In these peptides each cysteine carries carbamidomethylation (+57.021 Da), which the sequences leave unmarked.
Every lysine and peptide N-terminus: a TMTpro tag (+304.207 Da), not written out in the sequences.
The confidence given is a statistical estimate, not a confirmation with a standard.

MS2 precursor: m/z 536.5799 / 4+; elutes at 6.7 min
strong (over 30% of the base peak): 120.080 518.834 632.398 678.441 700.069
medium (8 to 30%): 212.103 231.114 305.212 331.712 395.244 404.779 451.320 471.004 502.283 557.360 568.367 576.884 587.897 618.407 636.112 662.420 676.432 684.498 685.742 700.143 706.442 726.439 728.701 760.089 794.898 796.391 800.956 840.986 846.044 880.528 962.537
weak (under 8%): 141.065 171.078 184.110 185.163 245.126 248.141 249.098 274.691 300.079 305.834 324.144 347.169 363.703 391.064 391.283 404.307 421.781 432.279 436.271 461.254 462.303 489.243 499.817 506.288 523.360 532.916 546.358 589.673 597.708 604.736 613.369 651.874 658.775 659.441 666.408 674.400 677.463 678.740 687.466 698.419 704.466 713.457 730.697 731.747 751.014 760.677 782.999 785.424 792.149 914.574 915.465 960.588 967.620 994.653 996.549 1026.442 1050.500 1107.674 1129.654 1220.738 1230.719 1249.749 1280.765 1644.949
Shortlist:
1. AKLDVQFAGT[Dehydrated]AK	85%
Calculated mass: 2142.2983 Da
Intensity explained: 26%
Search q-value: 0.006
From protein: Filamin-C (FLNC, Q14315)
Location: 900-911
Organism: Homo sapiens
Observed mass: 2142.290 Da
Order taken from the database: A1-K2, L3-D4, F7-A8, G9-A11
Peak identities: 518.834 b(4)++, 632.398 b(6)++, 120.080 imm(F), 404.779 b(2)++, 662.420 y(4), 451.320 y(1), 568.367 b(5)++, 331.712 y(4)++, 305.212 tag ion, 880.528 y(6), 212.103 int. AGT[Dehydrated], 347.169 int. QFA

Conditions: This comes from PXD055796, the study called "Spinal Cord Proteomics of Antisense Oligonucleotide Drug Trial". The origin of the sample is Homo sapiens. Experimental condition: run type: fraction series; material: spinal cord tissue; extract: high-pH reversed-phase peptide fraction; fraction: 28. The sample was digested using trypsin. MS/MS on Orbitrap Astral, fragmentation by HCD.